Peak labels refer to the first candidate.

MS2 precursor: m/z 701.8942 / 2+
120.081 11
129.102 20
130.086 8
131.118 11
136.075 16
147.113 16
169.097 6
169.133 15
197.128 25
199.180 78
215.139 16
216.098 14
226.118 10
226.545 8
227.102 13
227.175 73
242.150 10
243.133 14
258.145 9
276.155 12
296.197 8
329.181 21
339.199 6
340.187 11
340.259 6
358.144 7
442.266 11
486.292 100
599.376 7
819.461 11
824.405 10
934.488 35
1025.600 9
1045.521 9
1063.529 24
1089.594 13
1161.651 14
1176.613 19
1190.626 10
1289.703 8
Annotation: 129.102 -> y1-H2O, 130.086 -> y1-NH3, 136.075 -> immonium Y, 147.113 -> y1, 199.180 -> a2, 215.139 -> int. LE-CO, 227.175 -> b2, 243.133 -> int. LE, 258.145 -> y2-H2O, 276.155 -> y2, 340.187 -> int. PIE, 340.259 -> b3, 486.292 -> y4, 599.376 -> y5, 819.461 -> y7, 934.488 -> y8, 1045.521 -> y9-H2O, 1063.529 -> y9, 1176.613 -> y10, 1289.703 -> y11
Peptide call: ILLEN(+0.98)GYIPIEK
Confidence: 50%
Other contenders: ILLEN(+0.98)GYIPLEK [50%]
Leucine and isoleucine cannot be told apart here.
Observed mass: 1401.774 Da

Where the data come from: The sample comes from Fervidobacterium pennivorans DSM 9078. The sample: strain: DSM 9078; genome: CP003260. Digest: trypsin. The instrument was Orbitrap Exploris 480.